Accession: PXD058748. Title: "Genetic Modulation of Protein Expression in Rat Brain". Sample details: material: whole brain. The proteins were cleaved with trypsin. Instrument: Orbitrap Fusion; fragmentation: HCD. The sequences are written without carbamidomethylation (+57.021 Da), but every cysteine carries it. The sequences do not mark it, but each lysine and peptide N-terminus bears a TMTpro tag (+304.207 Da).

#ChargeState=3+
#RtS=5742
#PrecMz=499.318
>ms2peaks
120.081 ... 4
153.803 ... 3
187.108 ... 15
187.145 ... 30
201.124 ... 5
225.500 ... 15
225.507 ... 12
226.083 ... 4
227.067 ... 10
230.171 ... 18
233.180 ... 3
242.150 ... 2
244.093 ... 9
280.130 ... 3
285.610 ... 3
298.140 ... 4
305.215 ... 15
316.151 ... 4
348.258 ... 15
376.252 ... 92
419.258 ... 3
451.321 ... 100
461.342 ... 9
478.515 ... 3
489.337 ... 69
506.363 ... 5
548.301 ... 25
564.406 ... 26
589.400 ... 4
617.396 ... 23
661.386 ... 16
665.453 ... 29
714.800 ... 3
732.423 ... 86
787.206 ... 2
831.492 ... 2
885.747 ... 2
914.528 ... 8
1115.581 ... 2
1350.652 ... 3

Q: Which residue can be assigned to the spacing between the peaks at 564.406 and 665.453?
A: The difference is 101.047, which corresponds to threonine (T), residue mass 101.048.

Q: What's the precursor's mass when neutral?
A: By the relation M = (m/z − 1.00728) × 3, M is 1494.932 Da.

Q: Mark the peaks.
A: int. VT at 201.124, int. IQ at 242.150, int. QD at 244.093, int. DVT-H2O at 298.140, tag ion at 305.215, int. DVT at 316.151, a1 at 348.258, b1 at 376.252, y1 at 451.321, a2 at 461.342, b2 at 489.337, y2 at 564.406, a3 at 589.400, b3 at 617.396, y3 at 665.453, b4 at 732.423, b5 at 831.492, b6-H2O at 914.528

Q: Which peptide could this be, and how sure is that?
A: AIQDVTIK (confidence 99%)